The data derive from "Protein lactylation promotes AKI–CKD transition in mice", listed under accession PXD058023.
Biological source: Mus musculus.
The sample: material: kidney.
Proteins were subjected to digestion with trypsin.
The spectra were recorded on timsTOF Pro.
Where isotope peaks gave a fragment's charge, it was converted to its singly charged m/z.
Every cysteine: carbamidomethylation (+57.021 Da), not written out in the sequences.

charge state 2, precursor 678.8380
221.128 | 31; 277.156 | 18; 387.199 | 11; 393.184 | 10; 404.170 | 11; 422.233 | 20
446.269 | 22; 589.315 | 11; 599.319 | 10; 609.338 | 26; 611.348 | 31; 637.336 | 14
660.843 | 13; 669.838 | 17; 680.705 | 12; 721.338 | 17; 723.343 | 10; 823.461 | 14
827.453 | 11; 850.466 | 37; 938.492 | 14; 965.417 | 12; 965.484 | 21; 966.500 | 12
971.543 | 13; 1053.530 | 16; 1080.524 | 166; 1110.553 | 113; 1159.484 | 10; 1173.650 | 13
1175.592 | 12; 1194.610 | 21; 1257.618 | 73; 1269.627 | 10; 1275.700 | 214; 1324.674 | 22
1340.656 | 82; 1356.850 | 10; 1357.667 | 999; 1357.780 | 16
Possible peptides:
1. YIDDK[hydroxyisobutyryl]DVFQK [weak]
Observed mass: 1355.661 Da
Ion assignments:
277.156: b2
422.233: y3
669.838: p-H2O^2
721.338: b5
850.466: y6
965.484: y7
1080.524: y8
1175.592: y9-H2O